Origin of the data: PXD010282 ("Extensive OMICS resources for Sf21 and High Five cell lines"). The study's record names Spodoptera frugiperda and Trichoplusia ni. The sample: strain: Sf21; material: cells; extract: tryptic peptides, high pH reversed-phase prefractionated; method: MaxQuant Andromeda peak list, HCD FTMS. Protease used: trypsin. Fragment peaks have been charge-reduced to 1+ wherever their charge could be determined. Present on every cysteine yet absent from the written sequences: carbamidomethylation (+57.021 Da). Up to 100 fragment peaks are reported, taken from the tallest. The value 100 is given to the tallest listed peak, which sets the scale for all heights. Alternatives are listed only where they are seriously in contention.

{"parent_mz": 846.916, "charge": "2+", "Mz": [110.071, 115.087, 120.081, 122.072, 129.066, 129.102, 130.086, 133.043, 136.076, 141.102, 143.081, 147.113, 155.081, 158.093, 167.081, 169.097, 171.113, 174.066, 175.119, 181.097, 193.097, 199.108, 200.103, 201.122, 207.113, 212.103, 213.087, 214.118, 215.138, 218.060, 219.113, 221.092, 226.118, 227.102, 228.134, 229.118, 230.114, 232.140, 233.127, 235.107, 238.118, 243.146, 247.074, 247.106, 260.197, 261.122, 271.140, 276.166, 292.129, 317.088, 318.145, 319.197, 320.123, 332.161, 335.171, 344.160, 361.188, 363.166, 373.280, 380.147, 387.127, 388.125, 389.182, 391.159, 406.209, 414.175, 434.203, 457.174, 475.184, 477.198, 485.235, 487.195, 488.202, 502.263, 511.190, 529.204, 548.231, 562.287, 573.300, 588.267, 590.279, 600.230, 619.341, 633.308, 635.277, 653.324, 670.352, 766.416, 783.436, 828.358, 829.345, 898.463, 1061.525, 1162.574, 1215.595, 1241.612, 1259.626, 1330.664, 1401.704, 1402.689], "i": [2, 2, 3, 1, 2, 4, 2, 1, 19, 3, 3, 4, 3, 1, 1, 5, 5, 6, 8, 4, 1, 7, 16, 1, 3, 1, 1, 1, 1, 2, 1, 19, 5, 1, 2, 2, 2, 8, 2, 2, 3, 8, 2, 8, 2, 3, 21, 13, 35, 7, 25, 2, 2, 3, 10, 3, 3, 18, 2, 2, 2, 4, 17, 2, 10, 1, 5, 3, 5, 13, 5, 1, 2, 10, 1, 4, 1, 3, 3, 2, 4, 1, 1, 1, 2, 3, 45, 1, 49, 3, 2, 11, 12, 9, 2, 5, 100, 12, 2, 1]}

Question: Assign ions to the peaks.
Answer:
y1 +R 175.119
y2 +T 276.166
y4 +PE 502.263
y5 +A 573.300
y6 +P 670.352
y7 +L 783.436
y8 +D 898.463
y9 +Y 1061.525
y10 +T 1162.574
y11 +P 1259.626
y12 +A 1330.664
y13 +A 1401.704
b2 +YG 221.092
b3 +A 292.129
b4 +A 363.166
b5 +A 434.203
y1-NH3 158.093
y4-NH3 485.235
y6-NH3 653.324
y7-NH3 766.416
y11-H2O 1241.612
a2 193.097
a4 335.171
a5 406.209
internal AA-CO 115.087
internal GA 129.066
internal AP-CO 141.102
internal AA 143.081
internal AP 169.097
internal PT-CO 171.113
internal PT-H2O 181.097
internal PT 199.108
internal GAA 200.103
internal DL-CO 201.122
internal AAA 214.118
internal PE 227.102
internal DL 229.118
internal GAAA 271.140
internal TYD 380.147
internal PTYD 477.198
internal PTYDL 590.279
imm. Y 136.076

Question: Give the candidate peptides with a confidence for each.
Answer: YGAAAPTYDLPAPETR, near certain

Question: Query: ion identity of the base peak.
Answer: m/z 1259.626 corresponds to y11, i.e. the last 11 residues (PTYDLPAPETR), charge 1+.

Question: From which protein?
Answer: Uncharacterized protein LOC118281779 isoform X1 (LOC118281779, A0A9R0E878, Spodoptera frugiperda), residues 341 to 356; number of other genes with the same peptide: 1.

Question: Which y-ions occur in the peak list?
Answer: y1, y2, y4, y5, y6, y7, y8, y9, y10, y11, y12 and y13.